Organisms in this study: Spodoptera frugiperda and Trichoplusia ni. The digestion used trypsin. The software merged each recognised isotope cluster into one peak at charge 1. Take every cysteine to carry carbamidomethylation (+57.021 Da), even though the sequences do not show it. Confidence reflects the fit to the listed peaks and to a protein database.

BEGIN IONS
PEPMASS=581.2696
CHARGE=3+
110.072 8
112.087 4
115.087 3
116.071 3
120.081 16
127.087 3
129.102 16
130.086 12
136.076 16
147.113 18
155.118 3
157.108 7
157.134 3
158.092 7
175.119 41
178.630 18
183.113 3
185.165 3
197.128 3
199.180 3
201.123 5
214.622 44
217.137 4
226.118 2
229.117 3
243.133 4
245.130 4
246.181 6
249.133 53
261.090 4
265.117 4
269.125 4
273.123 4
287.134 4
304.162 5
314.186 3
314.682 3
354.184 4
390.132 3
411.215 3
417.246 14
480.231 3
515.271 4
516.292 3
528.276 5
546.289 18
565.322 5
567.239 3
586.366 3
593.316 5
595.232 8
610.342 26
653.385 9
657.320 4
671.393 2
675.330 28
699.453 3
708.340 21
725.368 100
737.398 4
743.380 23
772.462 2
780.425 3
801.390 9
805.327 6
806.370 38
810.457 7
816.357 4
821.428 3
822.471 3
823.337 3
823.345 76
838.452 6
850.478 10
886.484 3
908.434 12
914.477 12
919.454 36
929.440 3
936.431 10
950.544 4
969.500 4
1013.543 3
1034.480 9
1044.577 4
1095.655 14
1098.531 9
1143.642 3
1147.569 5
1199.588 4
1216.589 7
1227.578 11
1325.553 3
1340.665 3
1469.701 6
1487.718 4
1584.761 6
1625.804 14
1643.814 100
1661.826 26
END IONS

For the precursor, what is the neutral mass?
Applying (m/z − 1.00728) × 3 yields 1740.787 Da.

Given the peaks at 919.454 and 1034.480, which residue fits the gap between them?
Observed difference: 115.026. Matching residue: aspartate (D). Residue mass: 115.027.

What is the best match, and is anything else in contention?
RRDS[+79.9663]LDIMEELER
P(correct): 85%

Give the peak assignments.
ion	m/z
immonium R-17	112.087
b2^2+	157.108
y1-17	158.092
y1	175.119
int LD-28	201.123
b3^2+	214.622
int IM-28	217.137
int LD	229.117
int EL	243.133
int IM	245.130
b4-98^2+	249.133
int ME	261.090
y2-17	287.134
y2	304.162
int MEE	390.132
y3	417.246
y4-18	528.276
y4	546.289
a4	567.239
b4	595.232
b5-98	610.342
y5-18	657.320
y5	675.330
b6-98	725.368
y6	806.370
b6	823.345
b7-98	838.452
a7	908.434
y7	919.454
b7	936.431
b8-98	969.500
y8	1034.480
b9-98	1098.531
y9	1147.569
y10-98	1216.589
b10-98	1227.578
b10	1325.553
b11-98	1340.665
b12-98	1469.701
y12-98	1487.718

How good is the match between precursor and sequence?
Theoretical m/z = 581.2695, thus error = +0.2 ppm.